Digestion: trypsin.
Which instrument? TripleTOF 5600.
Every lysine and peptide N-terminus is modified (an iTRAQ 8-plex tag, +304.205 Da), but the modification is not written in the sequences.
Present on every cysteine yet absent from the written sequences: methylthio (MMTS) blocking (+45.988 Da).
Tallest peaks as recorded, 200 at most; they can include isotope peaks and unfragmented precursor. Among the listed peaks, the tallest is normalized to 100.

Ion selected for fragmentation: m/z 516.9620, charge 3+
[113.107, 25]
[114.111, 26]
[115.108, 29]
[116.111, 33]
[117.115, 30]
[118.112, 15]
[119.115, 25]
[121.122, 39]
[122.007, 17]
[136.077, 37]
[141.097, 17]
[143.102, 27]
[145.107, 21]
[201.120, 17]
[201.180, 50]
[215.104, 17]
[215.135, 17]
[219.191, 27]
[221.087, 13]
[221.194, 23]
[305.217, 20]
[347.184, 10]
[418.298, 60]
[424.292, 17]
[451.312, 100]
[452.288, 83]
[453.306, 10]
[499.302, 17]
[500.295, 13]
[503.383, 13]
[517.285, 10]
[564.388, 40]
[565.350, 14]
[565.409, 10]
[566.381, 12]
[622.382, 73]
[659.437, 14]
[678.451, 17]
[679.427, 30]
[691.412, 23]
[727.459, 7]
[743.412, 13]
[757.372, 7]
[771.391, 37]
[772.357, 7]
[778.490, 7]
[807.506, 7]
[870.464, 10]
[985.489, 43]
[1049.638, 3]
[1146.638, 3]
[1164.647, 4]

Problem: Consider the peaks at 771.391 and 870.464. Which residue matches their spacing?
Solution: The gap comes to 99.073. The residue that fits is valine (V), residue mass 99.068.

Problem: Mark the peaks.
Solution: 113.11: tag reporter, 114.11: tag reporter, 115.11: tag reporter, 116.11: tag reporter, 117.12: tag reporter, 118.11: tag reporter, 119.12: tag reporter, 121.12: tag reporter, 424.29: a1, 451.31: y1, 452.29: b1, 622.38: b3, 679.43: y3, 771.39: b4, 778.49: y4, 870.46: b5, 985.49: b6

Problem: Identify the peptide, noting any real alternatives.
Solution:
1. FLGCVDIK	99%

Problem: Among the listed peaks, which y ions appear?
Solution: y1, y3 and y4.

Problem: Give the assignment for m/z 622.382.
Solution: The signal at m/z 622.382 is annotated b3: the first 3 residues (FLG), charge 1+.

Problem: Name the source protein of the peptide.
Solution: 26S proteasome non-ATPase regulatory subunit 13 (PSMD13, Q9UNM6), residues 179 to 186.